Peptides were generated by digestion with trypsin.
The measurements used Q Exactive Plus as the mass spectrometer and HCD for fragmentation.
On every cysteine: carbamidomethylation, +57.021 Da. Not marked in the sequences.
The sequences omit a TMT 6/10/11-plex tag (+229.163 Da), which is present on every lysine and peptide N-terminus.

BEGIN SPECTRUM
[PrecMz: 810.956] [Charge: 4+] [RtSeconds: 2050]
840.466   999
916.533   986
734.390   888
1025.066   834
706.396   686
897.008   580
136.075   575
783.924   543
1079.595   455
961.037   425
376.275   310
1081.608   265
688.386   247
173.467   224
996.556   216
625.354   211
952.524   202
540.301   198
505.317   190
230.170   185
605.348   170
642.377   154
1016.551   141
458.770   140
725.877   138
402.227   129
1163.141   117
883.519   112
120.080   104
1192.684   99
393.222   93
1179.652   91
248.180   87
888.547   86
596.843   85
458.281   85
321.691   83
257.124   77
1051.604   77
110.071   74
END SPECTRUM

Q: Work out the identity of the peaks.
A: 110.071 imm(H), 120.080 imm(F), 136.075 imm(Y), 230.170 whole tag, 257.124 internal-GAQ, 321.691 y3^2, 376.275 y1, 458.281 b2, 505.317 y2, 605.348 b3, 625.354 y3-NH3, 642.377 y3, 688.386 b4-H2O, 706.396 b4, 725.877 y10-NH3^2, 734.390 y10^2, 783.924 y11^2, 840.466 y12^2, 883.519 y5, 897.008 y13^2, 916.533 b6, 952.524 y14-NH3^2, 961.037 y14^2, 996.556 y15^2, 1016.551 y16-NH3^2, 1025.066 y16^2, 1051.604 a7, 1079.595 b7, 1081.608 y17^2, 1163.141 y18^2, 1179.652 b19^2, 1192.684 b8

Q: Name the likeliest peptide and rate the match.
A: DIFTPLYLGAQLLVPSREDIQHEK (0.99)